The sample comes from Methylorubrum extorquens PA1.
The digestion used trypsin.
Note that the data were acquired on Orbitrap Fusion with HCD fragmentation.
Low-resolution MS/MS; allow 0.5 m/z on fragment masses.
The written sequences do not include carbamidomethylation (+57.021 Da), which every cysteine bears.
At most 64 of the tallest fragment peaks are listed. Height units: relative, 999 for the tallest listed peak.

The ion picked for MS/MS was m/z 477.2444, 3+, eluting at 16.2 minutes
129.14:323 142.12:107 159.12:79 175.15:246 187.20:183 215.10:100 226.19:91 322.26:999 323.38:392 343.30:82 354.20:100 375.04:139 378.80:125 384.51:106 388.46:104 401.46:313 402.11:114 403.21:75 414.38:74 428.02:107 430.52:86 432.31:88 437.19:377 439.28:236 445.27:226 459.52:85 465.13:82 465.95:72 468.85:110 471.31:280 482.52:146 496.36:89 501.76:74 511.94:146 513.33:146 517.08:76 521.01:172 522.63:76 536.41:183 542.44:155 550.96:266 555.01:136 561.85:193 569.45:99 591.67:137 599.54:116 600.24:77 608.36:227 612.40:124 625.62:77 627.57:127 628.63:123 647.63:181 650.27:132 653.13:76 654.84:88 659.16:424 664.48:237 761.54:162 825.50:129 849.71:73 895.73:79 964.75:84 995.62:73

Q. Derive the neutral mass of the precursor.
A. 1428.711 Da, from (m/z − 1.00728) × 3.

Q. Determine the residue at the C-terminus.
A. It is arginine (R).

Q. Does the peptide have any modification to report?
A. None.

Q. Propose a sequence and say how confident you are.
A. LTDHNGKQVDFR
Estimated confidence: 99%
Also possible: none

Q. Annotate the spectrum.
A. [(175.15, "y1"), (187.20, "a2"), (215.10, "b2"), (322.26, "y2"), (437.19, "y3"), (471.31, "p-H2O+++"), (482.52, "y8++"), (536.41, "y4"), (550.96, "y9++"), (555.01, "b10++"), (608.36, "y10++"), (659.16, "y11++"), (664.48, "y5"), (849.71, "y7")]

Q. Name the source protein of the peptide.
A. ATP-dependent Clp protease ATP-binding subunit ClpA (clpA, A0A1S1P5W2), residues 600 to 611.

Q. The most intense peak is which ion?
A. The peak at m/z 322.26 is the ion y2, which here means the last 2 residues (FR), charge 1+.